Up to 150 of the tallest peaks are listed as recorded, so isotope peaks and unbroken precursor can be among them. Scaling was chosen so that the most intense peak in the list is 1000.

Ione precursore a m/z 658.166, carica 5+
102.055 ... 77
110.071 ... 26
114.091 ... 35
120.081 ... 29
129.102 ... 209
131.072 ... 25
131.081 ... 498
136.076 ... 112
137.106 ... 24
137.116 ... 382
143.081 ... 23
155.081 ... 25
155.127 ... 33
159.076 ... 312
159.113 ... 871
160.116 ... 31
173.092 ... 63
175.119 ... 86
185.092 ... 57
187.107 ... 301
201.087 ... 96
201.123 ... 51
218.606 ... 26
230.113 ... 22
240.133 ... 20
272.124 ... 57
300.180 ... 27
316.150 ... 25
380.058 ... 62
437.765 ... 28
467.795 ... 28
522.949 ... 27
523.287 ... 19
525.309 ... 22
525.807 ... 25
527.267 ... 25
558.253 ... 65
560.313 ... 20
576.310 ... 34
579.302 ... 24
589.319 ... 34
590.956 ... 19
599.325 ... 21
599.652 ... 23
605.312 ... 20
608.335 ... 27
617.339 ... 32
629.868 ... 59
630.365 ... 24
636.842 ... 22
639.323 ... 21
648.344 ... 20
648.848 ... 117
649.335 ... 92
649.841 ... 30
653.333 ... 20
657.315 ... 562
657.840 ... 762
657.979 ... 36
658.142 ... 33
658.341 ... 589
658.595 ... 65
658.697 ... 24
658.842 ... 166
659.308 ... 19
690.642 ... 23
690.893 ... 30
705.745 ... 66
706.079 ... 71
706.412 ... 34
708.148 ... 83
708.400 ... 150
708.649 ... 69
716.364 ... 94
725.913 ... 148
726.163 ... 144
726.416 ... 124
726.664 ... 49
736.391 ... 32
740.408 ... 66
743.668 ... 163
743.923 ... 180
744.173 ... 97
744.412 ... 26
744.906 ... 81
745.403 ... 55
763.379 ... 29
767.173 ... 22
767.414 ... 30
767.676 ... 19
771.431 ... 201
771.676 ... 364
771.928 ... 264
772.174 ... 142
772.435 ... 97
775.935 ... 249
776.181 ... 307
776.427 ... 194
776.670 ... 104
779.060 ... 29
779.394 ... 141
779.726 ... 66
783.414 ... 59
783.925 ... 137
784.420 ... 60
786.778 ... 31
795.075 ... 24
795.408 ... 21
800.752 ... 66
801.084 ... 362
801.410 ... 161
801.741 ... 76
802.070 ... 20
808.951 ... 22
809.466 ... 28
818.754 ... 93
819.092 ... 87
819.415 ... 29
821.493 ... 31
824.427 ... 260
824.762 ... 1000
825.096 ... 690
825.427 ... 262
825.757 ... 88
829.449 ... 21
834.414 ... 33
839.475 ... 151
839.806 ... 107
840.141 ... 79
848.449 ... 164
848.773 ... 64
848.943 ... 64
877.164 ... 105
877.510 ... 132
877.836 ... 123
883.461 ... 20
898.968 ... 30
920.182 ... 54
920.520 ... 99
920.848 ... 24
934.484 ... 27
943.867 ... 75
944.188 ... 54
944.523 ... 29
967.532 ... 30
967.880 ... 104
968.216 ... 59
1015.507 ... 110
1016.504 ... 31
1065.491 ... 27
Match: SVEAAAELSAKDLKEKKEKVEEKASRKER (prob. 0.90)
Monoisotopic mass: 3285.7892 Da | From protein: Parathymosin (PTMS, P20962) | Position in protein: 5-33 | Species: Homo sapiens | Measured neutral mass: 3285.794 Da
Fragment annotation:
m/z 175.119: y1+
m/z 437.765: y7++
m/z 744.906: y12++
m/z 808.951: y13++
m/z 705.745: y17+++
m/z 786.778: y19+++
m/z 839.475: y21+++
m/z 877.164: y22+++
m/z 920.182: y23+++
m/z 943.867: y24+++
m/z 967.532: y25+++
m/z 187.107: b2+
m/z 316.150: b3+
m/z 736.391: y12-NH3++
m/z 763.379: b15-NH3++
m/z 159.113: a2+
m/z 102.055: immonium E
m/z 160.116: a2+ isotope
m/z 706.079: y17+++ isotope
m/z 706.412: y17+++ 2nd isotope
m/z 745.403: y12++ isotope
m/z 839.806: y21+++ isotope
m/z 840.141: y21+++ 2nd isotope
m/z 920.520: y23+++ isotope
m/z 920.848: y23+++ 2nd isotope

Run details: In terms of species, the sample is from Homo sapiens. Experimental condition: strain: MCF-7; material: cell lysate; method: SILAC, Q Exactive; silac pair: MCF-7 vs MCF-7 control. Digestion enzyme: trypsin. Fragment ions were generated by HCD.